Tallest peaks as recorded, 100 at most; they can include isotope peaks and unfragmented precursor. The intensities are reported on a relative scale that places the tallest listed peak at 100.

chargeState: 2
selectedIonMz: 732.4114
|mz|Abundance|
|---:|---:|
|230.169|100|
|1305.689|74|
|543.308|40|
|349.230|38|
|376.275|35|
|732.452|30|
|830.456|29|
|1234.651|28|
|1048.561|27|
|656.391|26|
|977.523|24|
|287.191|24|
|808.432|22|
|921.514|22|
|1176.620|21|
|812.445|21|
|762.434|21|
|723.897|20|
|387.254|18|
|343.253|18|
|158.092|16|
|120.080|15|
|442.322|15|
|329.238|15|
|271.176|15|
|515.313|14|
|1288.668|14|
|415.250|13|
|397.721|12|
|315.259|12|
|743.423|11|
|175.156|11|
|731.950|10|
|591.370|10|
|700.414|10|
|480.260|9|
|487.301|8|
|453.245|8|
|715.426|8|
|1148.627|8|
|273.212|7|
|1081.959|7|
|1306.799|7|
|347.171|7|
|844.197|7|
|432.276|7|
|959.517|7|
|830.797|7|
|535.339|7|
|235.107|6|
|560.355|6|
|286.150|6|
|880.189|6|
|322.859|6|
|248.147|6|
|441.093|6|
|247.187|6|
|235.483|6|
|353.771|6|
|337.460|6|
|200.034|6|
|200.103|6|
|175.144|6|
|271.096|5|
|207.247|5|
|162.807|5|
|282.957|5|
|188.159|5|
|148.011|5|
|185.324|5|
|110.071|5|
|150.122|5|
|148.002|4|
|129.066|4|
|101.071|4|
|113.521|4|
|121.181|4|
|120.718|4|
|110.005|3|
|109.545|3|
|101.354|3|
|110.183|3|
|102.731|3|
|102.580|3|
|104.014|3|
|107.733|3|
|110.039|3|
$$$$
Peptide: [TMT6plex]-GQQLSSFAQLR 99%
Molecular formula: C61[13C]4H107N18[15N]O19 | Precursor error: -0.9 ppm | Order taken from the database: L10-R11
What each peak is:
m/z 487.301: y(4)
m/z 808.432: y(7)
m/z 921.514: y(8)
m/z 287.191: b(1)
m/z 415.250: b(2)
m/z 543.308: b(3)
m/z 656.391: b(4)
m/z 743.423: b(5)
m/z 830.456: b(6)
m/z 977.523: b(7)
m/z 1048.561: b(8)
m/z 1176.620: b(9)
m/z 158.092: y(1)-NH3
m/z 271.176: y(2)-NH3
m/z 812.445: b(6)-H2O
m/z 959.517: b(7)-H2O
m/z 387.254: a(2)
m/z 515.313: a(3)
m/z 715.426: a(5)
m/z 1148.627: a(9)
m/z 723.897: precursor-NH3^2+
m/z 347.171: internal FAQ
m/z 101.071: Q immonium
m/z 120.080: F immonium
m/z 230.169: intact tag

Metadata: The protein sample was treated with trypsin for digestion. Acquisition instrument: Orbitrap Fusion Lumos.